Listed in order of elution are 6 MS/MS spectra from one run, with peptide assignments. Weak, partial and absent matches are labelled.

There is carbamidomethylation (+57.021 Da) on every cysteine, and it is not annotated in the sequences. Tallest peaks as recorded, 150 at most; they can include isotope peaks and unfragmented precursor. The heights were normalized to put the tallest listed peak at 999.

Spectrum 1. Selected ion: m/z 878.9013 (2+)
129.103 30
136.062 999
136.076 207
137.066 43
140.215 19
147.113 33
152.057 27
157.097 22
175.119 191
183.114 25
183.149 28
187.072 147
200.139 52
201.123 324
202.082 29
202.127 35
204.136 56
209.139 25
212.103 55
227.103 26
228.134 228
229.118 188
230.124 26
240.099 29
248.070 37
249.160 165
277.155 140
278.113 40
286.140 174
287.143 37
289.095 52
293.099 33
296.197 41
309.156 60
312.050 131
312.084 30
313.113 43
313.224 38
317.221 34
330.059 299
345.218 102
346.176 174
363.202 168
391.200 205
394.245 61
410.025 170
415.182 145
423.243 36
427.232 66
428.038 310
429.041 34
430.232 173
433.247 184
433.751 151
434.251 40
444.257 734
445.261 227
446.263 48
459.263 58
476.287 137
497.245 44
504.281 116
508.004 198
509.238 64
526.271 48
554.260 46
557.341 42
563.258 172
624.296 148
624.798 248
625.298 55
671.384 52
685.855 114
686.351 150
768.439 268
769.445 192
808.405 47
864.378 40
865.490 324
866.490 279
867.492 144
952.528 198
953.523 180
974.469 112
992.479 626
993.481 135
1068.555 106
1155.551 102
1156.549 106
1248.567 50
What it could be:
1. GGIYLYPSTAS[+79.9663]HPEGK	fair, 65%
2. GGIYLYPST[+79.9663]ASHPEGK	speculative, 20%
3. GGIYLYPS[+79.9663]TASHPEGK	speculative, 10%
The site of the modification is ambiguous.
Assigned peaks (first sequence): 147.113 (y1), 204.136 (y2), 430.232 (y4), 228.134 (b3), 391.200 (b4), 504.281 (b5), 129.103 (y1-H2O), 808.405 (y8-H3PO4), 992.479 (y10-H3PO4), 1155.551 (y11-H3PO4), 200.139 (a3), 363.202 (a4), 476.287 (a5), 136.076 (immonium Y), 993.481 (y10-H3PO4 iso1), 1156.549 (y11-H3PO4 iso1)

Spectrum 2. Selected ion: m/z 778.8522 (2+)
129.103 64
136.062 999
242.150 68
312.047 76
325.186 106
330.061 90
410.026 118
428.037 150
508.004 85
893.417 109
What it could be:
1. IQT[+79.9663]QLIGMDEGSGK	tentative, 40%
2. IQTQLIGMDEGS[+79.9663]GK	speculative, 15%
3. none of these	tentative, 45%
The site of the modification is ambiguous.
Assigned peaks (first sequence): 893.417 (y9), 242.150 (b2), 129.103 (y1-H2O), 325.186 (b3-H3PO4)

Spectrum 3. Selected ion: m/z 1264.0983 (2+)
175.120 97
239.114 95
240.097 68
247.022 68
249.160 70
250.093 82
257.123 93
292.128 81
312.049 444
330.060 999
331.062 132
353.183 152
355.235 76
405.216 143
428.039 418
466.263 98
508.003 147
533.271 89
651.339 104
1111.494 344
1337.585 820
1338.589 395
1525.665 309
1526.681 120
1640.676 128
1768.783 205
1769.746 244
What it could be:
1. LYQQLLQDSTPEATQCSQFNR	good, 90%
Assigned peaks: 175.120 (y1), 1111.494 (y9), 1337.585 (y11), 1525.665 (y13), 1640.676 (y14), 1768.783 (y15), 405.216 (b3), 533.271 (b4), 249.160 (a2), 257.123 (internal QQ), 292.128 (internal YQ), 355.235 (internal QLL), 1338.589 (y11 iso1), 1526.681 (y13 iso1)

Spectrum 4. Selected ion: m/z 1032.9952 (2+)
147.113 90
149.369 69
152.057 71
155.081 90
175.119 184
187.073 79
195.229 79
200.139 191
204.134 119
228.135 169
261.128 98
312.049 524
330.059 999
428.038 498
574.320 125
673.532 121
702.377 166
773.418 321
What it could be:
1. NLGSDDNTTQFVAGALQEGK	good, 90%
Assigned peaks: 147.113 (y1), 204.134 (y2), 574.320 (y5), 702.377 (y7), 773.418 (y8), 228.135 (b2), 200.139 (a2)

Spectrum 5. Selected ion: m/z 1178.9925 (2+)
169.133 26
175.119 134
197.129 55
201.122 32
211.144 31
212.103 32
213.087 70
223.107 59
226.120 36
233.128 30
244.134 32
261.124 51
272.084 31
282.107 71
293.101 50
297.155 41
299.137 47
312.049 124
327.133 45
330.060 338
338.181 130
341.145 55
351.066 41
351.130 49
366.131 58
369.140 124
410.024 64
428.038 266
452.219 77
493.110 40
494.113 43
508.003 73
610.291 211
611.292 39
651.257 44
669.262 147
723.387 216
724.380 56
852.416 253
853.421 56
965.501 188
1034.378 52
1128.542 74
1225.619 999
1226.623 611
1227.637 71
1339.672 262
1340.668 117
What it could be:
1. SYDPDS[+79.9663]SWNPYLELSANYR	tentative, 50%
2. SYDPDSS[+79.9663]WNPYLELSANYR	tentative, 45%
The site of the modification is ambiguous.
Assigned peaks (first sequence): 175.119 (y1), 338.181 (y2), 452.219 (y3), 610.291 (y5), 723.387 (y6), 852.416 (y7), 965.501 (y8), 1225.619 (y10), 1339.672 (y11), 366.131 (b3), 1034.378 (b9-H3PO4), 223.107 (a2), 201.122 (internal LS), 212.103 (internal NP), 213.087 (internal DP), 233.128 (internal PY-CO), 261.124 (internal PY), 611.292 (y5 iso1), 853.421 (y7 iso1), 1226.623 (y10 iso1), 1227.637 (y10 iso2), 1340.668 (y11 iso1)

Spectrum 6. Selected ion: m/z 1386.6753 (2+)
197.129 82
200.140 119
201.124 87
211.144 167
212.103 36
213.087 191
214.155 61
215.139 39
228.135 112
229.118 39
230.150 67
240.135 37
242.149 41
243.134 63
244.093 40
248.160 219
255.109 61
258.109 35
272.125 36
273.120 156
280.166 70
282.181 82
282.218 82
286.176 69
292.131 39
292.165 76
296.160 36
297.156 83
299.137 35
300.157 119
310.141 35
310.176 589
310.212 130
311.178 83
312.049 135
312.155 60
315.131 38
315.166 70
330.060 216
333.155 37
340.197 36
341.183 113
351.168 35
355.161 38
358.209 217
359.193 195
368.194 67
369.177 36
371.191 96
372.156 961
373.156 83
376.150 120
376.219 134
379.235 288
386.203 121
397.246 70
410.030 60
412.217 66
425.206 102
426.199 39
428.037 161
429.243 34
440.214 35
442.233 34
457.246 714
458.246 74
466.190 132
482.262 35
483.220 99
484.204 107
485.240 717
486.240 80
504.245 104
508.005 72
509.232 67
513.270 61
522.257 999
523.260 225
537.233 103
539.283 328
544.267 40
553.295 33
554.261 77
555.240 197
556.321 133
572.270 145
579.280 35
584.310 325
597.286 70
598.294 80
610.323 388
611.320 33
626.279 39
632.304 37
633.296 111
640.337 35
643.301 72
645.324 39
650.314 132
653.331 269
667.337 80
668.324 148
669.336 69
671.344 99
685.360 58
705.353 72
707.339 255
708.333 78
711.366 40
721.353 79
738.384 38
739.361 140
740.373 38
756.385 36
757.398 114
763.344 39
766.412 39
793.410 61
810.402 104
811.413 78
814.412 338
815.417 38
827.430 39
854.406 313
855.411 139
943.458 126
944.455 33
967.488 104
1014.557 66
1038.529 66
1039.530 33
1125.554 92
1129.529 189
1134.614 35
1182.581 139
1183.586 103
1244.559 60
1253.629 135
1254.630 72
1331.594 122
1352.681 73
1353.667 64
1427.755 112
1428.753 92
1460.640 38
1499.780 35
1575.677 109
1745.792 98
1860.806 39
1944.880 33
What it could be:
1. ASNIGEIAAAGADMFVAGSAIFGQPDYK at M+1	good, 90%
Assigned peaks: 310.176 (y2), 425.206 (y3), 522.257 (y4), 650.314 (y5), 707.339 (y6), 854.406 (y7), 967.488 (y8), 1038.529 (y9), 1125.554 (y10), 1182.581 (y11), 1253.629 (y12), 1352.681 (y13), 273.120 (b3), 386.203 (b4), 572.270 (b6), 685.360 (b7), 756.385 (b8), 827.430 (b9), 292.165 (y2-H2O), 504.245 (y4-H2O), 632.304 (y5-H2O), 633.296 (y5-NH3), 255.109 (b3-H2O), 368.194 (b4-H2O), 369.177 (b4-NH3), 426.199 (b5-NH3), 554.261 (b6-H2O), 555.240 (b6-NH3), 667.337 (b7-H2O), 668.324 (b7-NH3), 738.384 (b8-H2O), 739.361 (b8-NH3), 810.402 (b9-NH3), 358.209 (a4), 228.135 (internal VAG), 244.093 (internal GAD), 297.156 (internal SNI-H2O), 300.157 (internal IGE), 315.131 (internal AGAD), 315.166 (internal SNI), 333.155 (internal FGQ), 371.191 (internal GEIA), 376.150 (internal PDY), 311.178 (y2 iso1), 523.260 (y4 iso1), 855.411 (y7 iso1), 1039.530 (y9 iso1), 1183.586 (y11 iso1), 1254.630 (y12 iso1)

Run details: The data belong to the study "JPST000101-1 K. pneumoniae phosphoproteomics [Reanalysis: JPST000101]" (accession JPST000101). Biological source: Klebsiella pneumoniae. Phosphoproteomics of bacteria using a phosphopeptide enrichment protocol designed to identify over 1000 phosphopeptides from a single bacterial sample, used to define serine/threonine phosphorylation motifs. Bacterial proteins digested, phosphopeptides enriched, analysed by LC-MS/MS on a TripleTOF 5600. Sample details: extract: phosphopeptide enrichment. Protease for the digest: trypsin. Run on TripleTOF 5600.